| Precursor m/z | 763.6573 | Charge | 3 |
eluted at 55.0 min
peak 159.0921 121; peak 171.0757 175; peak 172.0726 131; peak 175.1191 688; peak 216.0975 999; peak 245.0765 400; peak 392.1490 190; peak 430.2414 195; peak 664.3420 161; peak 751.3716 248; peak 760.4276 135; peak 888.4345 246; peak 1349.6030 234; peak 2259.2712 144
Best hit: TNMDEFAMGSSTEHSAYGPTR
Reliability: fairly confident
Mass error: +1.2 ppm | Intensity explained: 78% | Bonds covered: 7 of 20 | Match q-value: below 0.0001 | Stretches of unproven order: T1-N2, M3-M8, G9-E13, A16-Y17, G18-T20
Fragment annotation: [(175.1191, "y1"), (430.2414, "y4"), (664.3420, "y6"), (751.3716, "y7"), (888.4345, "y8"), (1349.6030, "y13"), (216.0975, "b2"), (245.0765, "int. DE")]

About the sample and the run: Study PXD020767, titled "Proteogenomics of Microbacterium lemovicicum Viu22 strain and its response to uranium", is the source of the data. Species: Microbacterium sp. LEw-1055. Conditions of this sample: strain: Viu22. The proteins underwent trypsin digestion. Which instrument? Q Exactive HF.